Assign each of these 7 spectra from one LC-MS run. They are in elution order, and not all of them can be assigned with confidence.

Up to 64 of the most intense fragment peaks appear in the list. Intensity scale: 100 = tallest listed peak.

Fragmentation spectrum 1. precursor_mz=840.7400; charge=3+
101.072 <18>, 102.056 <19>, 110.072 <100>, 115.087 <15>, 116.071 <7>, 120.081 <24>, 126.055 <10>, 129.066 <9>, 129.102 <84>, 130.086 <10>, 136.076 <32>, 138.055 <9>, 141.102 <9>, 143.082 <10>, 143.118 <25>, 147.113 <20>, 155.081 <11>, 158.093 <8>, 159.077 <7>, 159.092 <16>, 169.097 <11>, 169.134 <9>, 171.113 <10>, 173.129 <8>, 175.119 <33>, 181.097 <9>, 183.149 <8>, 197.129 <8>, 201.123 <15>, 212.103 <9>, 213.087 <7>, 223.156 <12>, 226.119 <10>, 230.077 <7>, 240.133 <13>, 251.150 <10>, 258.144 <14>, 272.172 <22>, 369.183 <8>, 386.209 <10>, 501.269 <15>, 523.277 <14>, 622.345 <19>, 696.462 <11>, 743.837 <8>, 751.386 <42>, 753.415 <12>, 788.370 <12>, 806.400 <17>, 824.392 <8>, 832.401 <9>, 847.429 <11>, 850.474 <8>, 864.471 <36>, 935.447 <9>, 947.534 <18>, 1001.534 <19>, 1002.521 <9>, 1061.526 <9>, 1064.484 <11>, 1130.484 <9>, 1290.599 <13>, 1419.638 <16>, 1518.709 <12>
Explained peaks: immonium E at 102.056, immonium H at 110.072, a2 at 115.087, immonium Y at 136.076, b2 at 143.082, y1-NH3 at 158.093, y1 at 175.119, int NP at 212.103, int HI-CO at 223.156, int DN at 230.077, int HI at 251.150, y2 at 272.172, y8++ at 501.269, y4 at 523.277, y5 at 622.345, y6 at 751.386, y7 at 864.471, y8 at 1001.534, b9 at 1061.526, b11 at 1290.599, b12 at 1419.638, b13 at 1518.709
Match: AALIREYEDNDEVHIEVHNPR via the M+1 peak - strong, 90%
Molecular formula: C108H167N33O37
Calculated monoisotopic mass: 2518.2201 Da
Backbone bonds with an ion: 11 of 20
Taxon: Homo sapiens
Neutral mass: 2519.198 Da (M+1 peak)

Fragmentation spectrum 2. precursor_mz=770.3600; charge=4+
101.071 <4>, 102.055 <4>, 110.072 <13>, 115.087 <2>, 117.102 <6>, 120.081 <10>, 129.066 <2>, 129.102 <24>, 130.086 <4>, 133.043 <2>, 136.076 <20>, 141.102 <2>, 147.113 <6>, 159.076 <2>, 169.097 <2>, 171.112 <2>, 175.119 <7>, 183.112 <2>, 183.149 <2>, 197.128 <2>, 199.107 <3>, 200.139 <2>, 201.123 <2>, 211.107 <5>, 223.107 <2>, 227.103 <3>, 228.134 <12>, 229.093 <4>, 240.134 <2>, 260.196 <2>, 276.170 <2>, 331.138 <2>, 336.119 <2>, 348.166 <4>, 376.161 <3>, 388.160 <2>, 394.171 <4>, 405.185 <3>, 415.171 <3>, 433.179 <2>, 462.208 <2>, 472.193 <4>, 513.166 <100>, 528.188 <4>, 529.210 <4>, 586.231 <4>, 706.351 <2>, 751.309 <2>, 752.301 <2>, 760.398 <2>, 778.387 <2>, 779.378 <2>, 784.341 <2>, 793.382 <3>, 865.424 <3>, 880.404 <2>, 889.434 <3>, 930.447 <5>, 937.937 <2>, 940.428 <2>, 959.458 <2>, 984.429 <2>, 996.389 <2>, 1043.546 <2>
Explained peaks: immonium Q at 101.071, immonium E at 102.055, immonium H at 110.072, immonium F at 120.081, y1-H2O at 129.102, y1-NH3 at 130.086, immonium C(cam) at 133.043, immonium Y at 136.076, y1 at 147.113, a2 at 200.139, b2-NH3 at 211.107, b2 at 228.134, y2 at 260.196, y6 at 706.351, y7 at 793.382, y15++ at 880.404, y8 at 930.447, y16++ at 937.937, b24+++ at 940.428, y9 at 1043.546
Match: VQIDTFKENEN(+0.98)GEYTEHLHSASC(+57.02)QIK - moderate, 75% / VQIDTFKEN(+0.98)ENGEYTEHLHSASC(+57.02)QIK - very weak, 10% / VQIDTFKENENGEYTEHLHSASC(+57.02)QIK via the M+1 peak - very weak, 5%
Taxon: Homo sapiens
Neutral mass: 3077.411 Da

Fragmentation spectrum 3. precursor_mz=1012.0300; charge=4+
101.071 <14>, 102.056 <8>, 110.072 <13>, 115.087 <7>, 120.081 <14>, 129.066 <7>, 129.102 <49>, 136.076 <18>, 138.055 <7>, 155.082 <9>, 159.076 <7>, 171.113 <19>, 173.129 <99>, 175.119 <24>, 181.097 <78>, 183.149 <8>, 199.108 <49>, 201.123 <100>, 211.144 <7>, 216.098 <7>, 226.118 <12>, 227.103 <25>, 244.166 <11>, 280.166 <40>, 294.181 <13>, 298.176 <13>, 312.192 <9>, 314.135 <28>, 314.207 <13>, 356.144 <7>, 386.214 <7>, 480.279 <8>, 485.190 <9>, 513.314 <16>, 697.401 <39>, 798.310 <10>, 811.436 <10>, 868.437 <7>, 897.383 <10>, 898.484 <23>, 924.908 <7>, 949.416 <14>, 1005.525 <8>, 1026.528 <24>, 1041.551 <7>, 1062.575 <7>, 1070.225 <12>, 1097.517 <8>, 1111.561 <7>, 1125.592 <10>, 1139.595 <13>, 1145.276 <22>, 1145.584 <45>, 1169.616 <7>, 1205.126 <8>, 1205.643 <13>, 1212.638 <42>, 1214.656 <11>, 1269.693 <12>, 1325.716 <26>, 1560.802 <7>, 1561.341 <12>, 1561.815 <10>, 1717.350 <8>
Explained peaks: immonium Q at 101.071, immonium E at 102.056, int AS at 159.076, int PT-CO at 171.113, a2 at 173.129, y1 at 175.119, int PT-H2O at 181.097, int LP-CO at 183.149, int PT at 199.108, b2 at 201.123, int LP at 211.144, int SQ at 216.098, int PQ at 226.118, int PE at 227.103, int PTV-H2O at 280.166, int LPT-H2O at 294.181, int PTV at 298.176, int LPT at 312.192, int PES at 314.135, b3 at 314.207, int PEE at 356.144, int PEEE at 485.190, y4 at 513.314, y6 at 697.401, y7 at 811.436, y8 at 898.484, y9 at 1026.528, y19++ at 1062.575, y29+++ at 1070.225, y10 at 1125.592, y31+++ at 1145.584, y22++ at 1205.643, y11 at 1212.638, y23++ at 1269.693, y12 at 1325.716
Match: TVLPTVPESPEEEVKASQLSVQQN(+0.98)KLSVQSNPSPQLR - weak, 45% / TVLPTVPESPEEEVKASQLSVQQ(+0.98)NKLSVQSNPSPQLR - very weak, 20% / TVLPTVPESPEEEVKASQLSVQ(+0.98)QNKLSVQSNPSPQLR - very weak, 20% / TVLPTVPESPEEEVKASQ(+0.98)LSVQQNKLSVQSNPSPQLR - very weak, 5%
These differ only in where the modification sits.
Taxon: Homo sapiens
Neutral mass: 4044.091 Da

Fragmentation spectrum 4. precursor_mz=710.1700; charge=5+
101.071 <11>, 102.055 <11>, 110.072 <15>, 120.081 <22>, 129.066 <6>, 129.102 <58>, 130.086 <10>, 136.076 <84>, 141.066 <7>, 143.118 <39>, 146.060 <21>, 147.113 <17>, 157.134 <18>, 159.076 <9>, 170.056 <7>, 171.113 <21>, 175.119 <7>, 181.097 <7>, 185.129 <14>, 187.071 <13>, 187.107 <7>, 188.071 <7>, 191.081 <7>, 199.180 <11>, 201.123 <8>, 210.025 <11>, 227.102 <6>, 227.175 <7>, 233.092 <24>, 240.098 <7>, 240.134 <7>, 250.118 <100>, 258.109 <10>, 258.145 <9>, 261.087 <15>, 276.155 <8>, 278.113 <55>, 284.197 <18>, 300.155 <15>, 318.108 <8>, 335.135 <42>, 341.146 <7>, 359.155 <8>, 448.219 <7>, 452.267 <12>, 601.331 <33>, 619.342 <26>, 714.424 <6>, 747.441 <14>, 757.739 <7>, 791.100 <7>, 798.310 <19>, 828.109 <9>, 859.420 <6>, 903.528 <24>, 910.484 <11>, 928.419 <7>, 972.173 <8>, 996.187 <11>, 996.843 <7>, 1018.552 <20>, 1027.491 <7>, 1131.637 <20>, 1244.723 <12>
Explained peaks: immonium Q at 101.071, immonium E at 102.055, immonium H at 110.072, y1-H2O at 129.102, y1-NH3 at 130.086, immonium Y at 136.076, int GT-H2O at 141.066, int GI-CO at 143.118, y1 at 147.113, int LA-CO at 157.134, int GT at 159.076, int GI at 171.113, int LA at 185.129, int AD at 187.071, int IL-CO at 199.180, int IL at 227.175, int EQ-H2O at 240.098, a2 at 250.118, int EQ at 258.109, y2-H2O at 258.145, b2-NH3 at 261.087, y2 at 276.155, b2 at 278.113, int GIL at 284.197, int LAD at 300.155, b3-NH3 at 318.108, b3 at 335.135, int TEQ-H2O at 341.146, int TEQ at 359.155, b4 at 448.219, y9++ at 452.267, y6-H2O at 601.331, y6 at 619.342, y7 at 747.441, y21+++ at 757.739, y9 at 903.528, y27+++ at 972.173, y10 at 1018.552, y11 at 1131.637, y12 at 1244.723
Match: NYGILADATEQVGQHKDAYQVILDGVKGGTKEK via the M+1 peak - moderate, 80%
Neutral mass: 3545.814 Da (M+1 peak)

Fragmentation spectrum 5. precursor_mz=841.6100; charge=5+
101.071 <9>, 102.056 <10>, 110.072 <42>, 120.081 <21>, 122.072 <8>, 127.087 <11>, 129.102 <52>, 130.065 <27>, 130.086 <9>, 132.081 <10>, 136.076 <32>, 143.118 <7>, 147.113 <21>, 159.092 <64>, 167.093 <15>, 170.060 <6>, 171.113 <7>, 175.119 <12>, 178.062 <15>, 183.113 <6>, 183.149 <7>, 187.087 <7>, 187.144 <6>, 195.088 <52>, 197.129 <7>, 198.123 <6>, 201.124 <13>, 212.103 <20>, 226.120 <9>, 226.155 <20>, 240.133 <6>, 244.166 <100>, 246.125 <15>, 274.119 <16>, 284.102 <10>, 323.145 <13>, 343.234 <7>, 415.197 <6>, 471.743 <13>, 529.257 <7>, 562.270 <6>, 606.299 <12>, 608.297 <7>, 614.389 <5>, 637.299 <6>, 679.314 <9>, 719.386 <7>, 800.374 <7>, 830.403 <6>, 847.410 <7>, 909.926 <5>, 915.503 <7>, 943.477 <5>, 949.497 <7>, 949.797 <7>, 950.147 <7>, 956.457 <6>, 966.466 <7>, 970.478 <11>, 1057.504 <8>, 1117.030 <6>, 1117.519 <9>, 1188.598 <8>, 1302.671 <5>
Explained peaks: immonium Q at 101.071, immonium E at 102.056, immonium H at 110.072, y1-H2O at 129.102, y1-NH3 at 130.086, immonium Y at 136.076, int GL-CO at 143.118, y1 at 147.113, immonium W at 159.092, a2 at 167.093, int GL at 171.113, int LS-H2O at 183.113, b2 at 195.088, int VP at 197.129, int LS at 201.124, int NP at 212.103, y2-H2O at 226.155, y2 at 244.166, int SW-CO at 246.125, int SW at 274.119, b3 at 323.145, y3 at 343.234, b11+++ at 415.197, b10++ at 529.257, b5-H2O at 562.270, y6 at 614.389, b6 at 637.299, b12++ at 679.314, b7 at 800.374, y8 at 915.503, y26+++ at 949.797, b9 at 970.478, b10 at 1057.504, y10 at 1188.598
Match: GHQKEGYGLSWNPN(+0.98)LSGHLLSASDDHTIC(+57.02)LWDISAVPK - moderate, 70% / GHQKEGYGLSWN(+0.98)PNLSGHLLSASDDHTIC(+57.02)LWDISAVPK - very weak, 10%
These differ only in where the modification sits.
Taxon: Homo sapiens
Neutral mass: 4203.014 Da

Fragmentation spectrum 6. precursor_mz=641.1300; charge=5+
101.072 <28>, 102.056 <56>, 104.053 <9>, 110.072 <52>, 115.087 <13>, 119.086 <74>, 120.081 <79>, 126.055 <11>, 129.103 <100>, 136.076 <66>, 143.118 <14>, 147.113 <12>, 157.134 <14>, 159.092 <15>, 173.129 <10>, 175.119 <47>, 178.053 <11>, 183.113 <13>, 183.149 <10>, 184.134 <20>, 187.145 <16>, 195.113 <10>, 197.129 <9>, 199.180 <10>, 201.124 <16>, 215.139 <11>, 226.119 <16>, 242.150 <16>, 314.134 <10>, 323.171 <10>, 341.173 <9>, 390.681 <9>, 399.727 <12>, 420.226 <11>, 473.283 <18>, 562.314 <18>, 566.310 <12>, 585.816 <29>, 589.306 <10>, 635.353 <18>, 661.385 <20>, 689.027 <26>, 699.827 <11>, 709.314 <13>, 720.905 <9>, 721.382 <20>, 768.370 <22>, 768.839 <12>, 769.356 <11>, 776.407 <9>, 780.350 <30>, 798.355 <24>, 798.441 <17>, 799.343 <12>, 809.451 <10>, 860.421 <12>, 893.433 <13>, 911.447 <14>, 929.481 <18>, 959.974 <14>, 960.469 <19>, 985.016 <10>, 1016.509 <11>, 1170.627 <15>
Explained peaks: immonium Q at 101.072, immonium E at 102.056, immonium M at 104.053, immonium H at 110.072, y1 at 175.119, int PGA at 226.119, int GAL at 242.150, int PES at 314.134, int QPP at 323.171, y6++ at 399.727, int QPPP at 420.226, y4 at 562.314, y10++ at 585.816, y11++ at 635.353, y5 at 661.385, y19+++ at 689.027, b8-H2O at 709.314, y20+++ at 721.382, y14-NH3++ at 776.407, b9-H2O at 780.350, b9 at 798.355, y6 at 798.441, b10-H2O at 893.433, b10 at 911.447, y7 at 929.481, y10 at 1170.627
Match: TPGAPESSALQPPPQSSEGLVGALMHVMQKR via the M+1 peak - strong, 90%
Molecular formula: C137H226N40O44S2
Calculated monoisotopic mass: 3199.6118 Da
Backbone bonds with an ion: 11 of 30
Taxon: Homo sapiens
Neutral mass: 3200.614 Da (M+1 peak)

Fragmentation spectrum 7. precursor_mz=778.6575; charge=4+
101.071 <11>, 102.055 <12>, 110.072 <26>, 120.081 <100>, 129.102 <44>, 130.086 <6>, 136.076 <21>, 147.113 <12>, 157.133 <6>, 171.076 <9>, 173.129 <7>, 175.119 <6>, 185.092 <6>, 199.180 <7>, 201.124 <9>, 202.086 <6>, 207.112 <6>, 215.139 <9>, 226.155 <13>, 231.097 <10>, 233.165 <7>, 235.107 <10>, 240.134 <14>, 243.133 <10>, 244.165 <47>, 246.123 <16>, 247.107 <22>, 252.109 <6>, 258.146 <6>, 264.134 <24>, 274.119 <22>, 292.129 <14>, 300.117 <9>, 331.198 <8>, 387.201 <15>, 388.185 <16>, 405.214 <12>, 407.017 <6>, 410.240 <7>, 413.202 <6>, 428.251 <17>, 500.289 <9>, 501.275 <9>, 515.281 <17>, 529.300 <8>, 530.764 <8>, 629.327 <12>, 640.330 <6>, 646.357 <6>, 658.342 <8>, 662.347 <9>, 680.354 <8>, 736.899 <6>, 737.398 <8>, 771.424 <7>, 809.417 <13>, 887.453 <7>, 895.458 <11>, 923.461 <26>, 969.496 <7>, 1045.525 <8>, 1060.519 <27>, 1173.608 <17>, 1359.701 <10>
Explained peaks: a1 at 101.071, immonium E at 102.055, immonium H at 110.072, immonium F at 120.081, y1-H2O at 129.102, y1-NH3 at 130.086, immonium Y at 136.076, y1 at 147.113, int LS-CO at 173.129, int SP at 185.092, int LS at 201.124, int FS-CO at 207.112, int LE-CO at 215.139, y2-H2O at 226.155, int TE at 231.097, int FS at 235.107, int LE at 243.133, y2 at 244.165, int HN at 252.109, y5++ at 258.146, a2 at 264.134, b2-H2O at 274.119, b2 at 292.129, y3 at 331.198, b3-H2O at 387.201, b3-NH3 at 388.185, b3 at 405.214, y4-H2O at 410.240, y4 at 428.251, b4-H2O at 500.289, b4-NH3 at 501.275, y5 at 515.281, y9++ at 530.764, b5-H2O at 629.327, y6 at 662.347, y12++ at 680.354, y13++ at 736.899, y13++ M+1 at 737.398, y7 at 809.417, b7-NH3 at 887.453, y16++ at 895.458, y8 at 923.461, b9-NH3 at 1045.525, y9 at 1060.519, y10 at 1173.608, y12 at 1359.701
Match: QYILEKESALFSTELSVLHNFFSPSPK - very strong, 99%
Molecular formula: C145H219N33O43
Calculated monoisotopic mass: 3110.5965 Da
Backbone bonds with an ion: 15 of 26
Taxon: Homo sapiens
Neutral mass: 3110.601 Da

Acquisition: Biological source: Homo sapiens. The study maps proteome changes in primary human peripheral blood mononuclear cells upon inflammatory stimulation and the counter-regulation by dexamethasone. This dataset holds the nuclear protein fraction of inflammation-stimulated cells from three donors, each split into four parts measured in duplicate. The peptides result from digestion with trypsin. Fragmentation = HCD.